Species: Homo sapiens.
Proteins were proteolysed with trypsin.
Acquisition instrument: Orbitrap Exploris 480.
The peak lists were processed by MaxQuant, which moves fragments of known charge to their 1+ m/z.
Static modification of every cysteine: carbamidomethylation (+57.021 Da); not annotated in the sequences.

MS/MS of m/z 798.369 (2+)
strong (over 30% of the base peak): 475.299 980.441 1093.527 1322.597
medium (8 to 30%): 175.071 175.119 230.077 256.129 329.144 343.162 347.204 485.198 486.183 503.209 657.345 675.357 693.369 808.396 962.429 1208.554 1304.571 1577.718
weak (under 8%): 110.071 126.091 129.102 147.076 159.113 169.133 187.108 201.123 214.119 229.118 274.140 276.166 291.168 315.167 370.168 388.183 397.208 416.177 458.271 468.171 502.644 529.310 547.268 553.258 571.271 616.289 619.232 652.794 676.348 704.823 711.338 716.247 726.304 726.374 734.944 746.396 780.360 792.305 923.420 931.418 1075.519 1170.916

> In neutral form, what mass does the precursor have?
1594.723 Da, obtained as 2 × (m/z − 1.00728).

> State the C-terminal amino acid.
Arginine, i.e. R.

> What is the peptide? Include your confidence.
SSVNDIGDDW[Dioxidation]KATR
ID confidence: 90%

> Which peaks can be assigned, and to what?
{"y(8)": 980.441, "y(11)": 1322.597, "y(9)": 1093.527, "y(4)": 475.299, "b(3)-H2O": 256.129, "b(5)": 503.209, "y(5)-H2O": 675.357, "internal VND": 329.144, "y(6)": 808.396, "b(2)": 175.071, "y(10)": 1208.554, "y(8)-H2O": 962.429, "y(3)": 347.204, "y(5)": 693.369, "y(1)": 175.119, "internal ND": 230.077, "internal NDI": 343.162, "b(5)-NH3": 486.183, "b(5)-H2O": 485.198, "internal VN": 214.119, "b(3)": 274.140, "a(2)": 147.076, "y(2)": 276.166, "b(4)": 388.183, "y(9)^2": 547.268, "y(7)": 923.420, "internal SVND": 416.177, "internal DI-CO": 201.123, "y(5)-NH3": 676.348, "y(4)-NH3": 458.271, "y(12)^2": 711.338, "b(6)": 616.289, "internal SV": 187.108, "y(9)-H2O": 1075.519, "internal SV-CO": 159.113, "internal DI": 229.118, "b(4)-H2O": 370.168, "y(11)-H2O^2": 652.794}

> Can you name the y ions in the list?
y1, y2, y3, y4, y5, y6, y7, y8, y9, y10, y11 and y12.

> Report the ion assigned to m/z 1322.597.
The peak at m/z 1322.597 is the ion y(11), which here means the last 11 residues (NDIGDDWKATR), charge 1+.